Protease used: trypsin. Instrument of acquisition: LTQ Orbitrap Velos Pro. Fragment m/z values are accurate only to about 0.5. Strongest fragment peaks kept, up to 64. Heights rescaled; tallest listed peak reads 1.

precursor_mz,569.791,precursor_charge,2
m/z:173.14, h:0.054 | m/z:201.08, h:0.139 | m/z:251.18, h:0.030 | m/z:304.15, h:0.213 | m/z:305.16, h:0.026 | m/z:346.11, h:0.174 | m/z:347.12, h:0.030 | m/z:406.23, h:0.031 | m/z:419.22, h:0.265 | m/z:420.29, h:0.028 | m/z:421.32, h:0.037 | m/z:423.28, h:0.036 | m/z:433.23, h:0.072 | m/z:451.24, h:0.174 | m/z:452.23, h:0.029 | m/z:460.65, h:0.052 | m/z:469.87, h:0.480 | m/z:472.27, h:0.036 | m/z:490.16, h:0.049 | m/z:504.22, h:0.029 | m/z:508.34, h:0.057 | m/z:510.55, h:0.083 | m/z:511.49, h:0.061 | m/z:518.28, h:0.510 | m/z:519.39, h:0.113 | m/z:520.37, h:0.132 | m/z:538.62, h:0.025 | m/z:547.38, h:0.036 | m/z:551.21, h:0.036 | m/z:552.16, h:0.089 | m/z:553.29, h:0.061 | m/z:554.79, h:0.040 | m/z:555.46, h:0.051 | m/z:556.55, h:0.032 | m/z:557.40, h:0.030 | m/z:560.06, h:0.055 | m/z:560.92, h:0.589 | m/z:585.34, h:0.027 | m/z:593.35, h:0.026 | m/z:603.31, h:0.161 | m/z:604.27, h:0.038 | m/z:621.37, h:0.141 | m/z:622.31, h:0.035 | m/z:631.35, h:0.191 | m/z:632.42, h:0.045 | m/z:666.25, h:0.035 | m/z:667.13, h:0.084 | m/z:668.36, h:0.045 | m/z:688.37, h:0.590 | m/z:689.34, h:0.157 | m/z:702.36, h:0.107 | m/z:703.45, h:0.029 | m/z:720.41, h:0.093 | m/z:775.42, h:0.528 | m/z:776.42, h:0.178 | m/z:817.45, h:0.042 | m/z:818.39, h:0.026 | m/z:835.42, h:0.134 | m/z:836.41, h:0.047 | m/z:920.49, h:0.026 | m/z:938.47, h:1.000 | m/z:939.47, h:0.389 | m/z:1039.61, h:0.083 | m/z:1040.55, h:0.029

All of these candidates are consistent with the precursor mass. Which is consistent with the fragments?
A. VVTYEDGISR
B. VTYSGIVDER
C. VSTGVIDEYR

(B)

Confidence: almost certain, 99%
Peaks accounted for:
- y8, 938.47
- y6, 688.37
- parent-H2O++, 560.92
- y7, 775.42
- y4, 518.28
- y8++, 469.87
- y8 isotope, 939.47
- y3, 419.22
- y2, 304.15
- y5, 631.35
- y7 isotope, 776.42
- b3-H2O, 346.11
- b4, 451.24
- b6-H2O, 603.31
- y6 isotope, 689.34
- b6, 621.37
- b2, 201.08
- b8, 835.42
- y9++, 520.37
- y4 isotope, 519.39
- b7-H2O, 702.36
- b7, 720.41
- y9, 1039.61
- b4-H2O, 433.23
- b5, 508.34
- a2, 173.14
- b5-H2O, 490.16
- b8 isotope, 836.41
- y5 isotope, 632.42
- b8-H2O, 817.45
- b6-H2O isotope, 604.27
- a4, 423.28
- b6 isotope, 622.31
- b4 isotope, 452.23
- y9 isotope, 1040.55
- b7-H2O isotope, 703.45
- y3 isotope, 420.29
- a6, 593.35
- y8-H2O, 920.49
- b8-H2O isotope, 818.39